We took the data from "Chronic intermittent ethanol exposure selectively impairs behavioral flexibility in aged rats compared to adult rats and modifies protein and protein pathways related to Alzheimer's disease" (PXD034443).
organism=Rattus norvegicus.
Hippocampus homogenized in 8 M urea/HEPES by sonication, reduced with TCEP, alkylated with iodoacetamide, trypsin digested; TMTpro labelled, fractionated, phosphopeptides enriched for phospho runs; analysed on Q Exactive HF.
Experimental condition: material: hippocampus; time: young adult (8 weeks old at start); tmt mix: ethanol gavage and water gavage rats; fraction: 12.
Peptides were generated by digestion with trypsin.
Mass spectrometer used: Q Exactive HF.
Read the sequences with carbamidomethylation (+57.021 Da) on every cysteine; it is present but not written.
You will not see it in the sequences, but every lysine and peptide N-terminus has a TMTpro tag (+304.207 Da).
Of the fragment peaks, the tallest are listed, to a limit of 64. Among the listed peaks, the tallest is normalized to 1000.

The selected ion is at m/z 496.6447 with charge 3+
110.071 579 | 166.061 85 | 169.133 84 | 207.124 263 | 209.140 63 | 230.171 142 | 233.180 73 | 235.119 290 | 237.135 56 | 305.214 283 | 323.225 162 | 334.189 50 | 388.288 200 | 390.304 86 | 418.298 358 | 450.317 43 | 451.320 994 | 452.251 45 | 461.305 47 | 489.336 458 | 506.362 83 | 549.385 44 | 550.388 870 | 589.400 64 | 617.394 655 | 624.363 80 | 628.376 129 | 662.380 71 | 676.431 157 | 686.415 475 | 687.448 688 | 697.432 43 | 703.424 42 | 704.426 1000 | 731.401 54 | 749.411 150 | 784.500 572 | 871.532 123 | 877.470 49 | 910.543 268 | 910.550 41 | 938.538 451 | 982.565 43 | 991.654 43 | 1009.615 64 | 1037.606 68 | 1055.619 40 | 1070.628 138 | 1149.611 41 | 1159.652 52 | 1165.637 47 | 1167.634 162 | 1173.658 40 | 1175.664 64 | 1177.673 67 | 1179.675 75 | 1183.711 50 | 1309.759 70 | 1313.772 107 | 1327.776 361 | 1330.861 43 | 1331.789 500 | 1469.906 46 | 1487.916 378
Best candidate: LAQSPHVK 99%
Molecular formula: C55[13C]14H116N14[15N]4O17 | Calculated monoisotopic mass: 1486.9117 Da | Error: +0.4 ppm | Cleavages seen: 7 of 7 | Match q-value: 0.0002 | Source protein: Trifunctional purine biosynthetic protein adenosine-3 (Gart, A6JLG8) | Position in protein: 21-28 | Measured neutral mass: 1486.912 Da | Order not fixed by the main ion series: none
Peak identities: 110.071 (immonium H), 207.124 (PH-CO internal), 209.140 (HV-CO internal), 235.119 (PH internal), 237.135 (HV internal), 305.214 (tag ion), 334.189 (PHV internal), 390.304 (a1), 418.298 (b1), 451.320 (y1), 489.336 (b2), 550.388 (y2), 589.400 (a3), 617.394 (b3), 676.431 (a4), 686.415 (b4-H2O), 687.448 (y3), 704.426 (b4), 784.500 (y4), 871.532 (y5), 910.543 (a6), 938.538 (b6), 982.565 (y6-NH3), 1009.615 (a7), 1037.606 (b7), 1070.628 (y7), 1487.916 (precursor)